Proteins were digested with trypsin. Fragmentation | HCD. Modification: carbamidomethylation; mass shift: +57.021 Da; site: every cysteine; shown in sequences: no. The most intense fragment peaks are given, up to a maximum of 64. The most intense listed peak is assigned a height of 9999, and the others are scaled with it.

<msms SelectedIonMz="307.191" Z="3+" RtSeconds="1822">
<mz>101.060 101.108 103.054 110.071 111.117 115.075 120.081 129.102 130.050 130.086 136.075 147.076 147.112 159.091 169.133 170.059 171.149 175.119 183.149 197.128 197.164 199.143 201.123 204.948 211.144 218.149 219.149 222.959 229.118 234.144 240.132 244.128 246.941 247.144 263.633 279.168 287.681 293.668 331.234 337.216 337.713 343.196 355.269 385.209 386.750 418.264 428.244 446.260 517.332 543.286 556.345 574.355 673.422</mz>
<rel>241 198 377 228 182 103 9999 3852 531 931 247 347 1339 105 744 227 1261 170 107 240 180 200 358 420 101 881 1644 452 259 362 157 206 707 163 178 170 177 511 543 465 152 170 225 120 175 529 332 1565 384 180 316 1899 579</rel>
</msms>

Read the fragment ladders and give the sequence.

The precursor ion at m/z 307.191 carries charge 3+, so its neutral mass is 918.551 Da.

y ladder from the C-terminus, baseline water + proton = 19.018:
y1 147.112: +128.094 = K
y2 218.149: +71.037 = A
y3 331.234: +113.085 = L/I
y4 446.260: +115.026 = D
y5 574.355: +128.095 = K
y6 673.422: +99.067 = V
Interval from the last y ion to the full peptide (MH+): 246.14 = maybe F + V; order not shown

These steps get as far as <246.14>VKDLAK, leaving the gaps open. Each L may be isoleucine.

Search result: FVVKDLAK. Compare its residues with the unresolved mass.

Gap 246.14 -> FV (246.137)
Its calculated mass is 918.554 Da, and the precursor gives 918.551.

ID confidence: high
Assigned peaks:
y1 147.11
y2 218.15
y3 331.23
y4 446.26
y5 574.36
y5^2+ 287.68
y6 673.42
y6^2+ 337.22
y7^2+ 386.75
b2 247.14
y1-H2O 129.10
y1-NH3 130.09
y2-NH3 201.12
y4-H2O 428.24
y5-H2O 556.35
y5-NH3^2+ 279.17
b6-NH3^2+ 343.20
a2 219.15
VV-CO internal 171.15
VV internal 199.14
DL internal 229.12
KD internal 244.13
Imm-K 101.11
Imm-F 120.08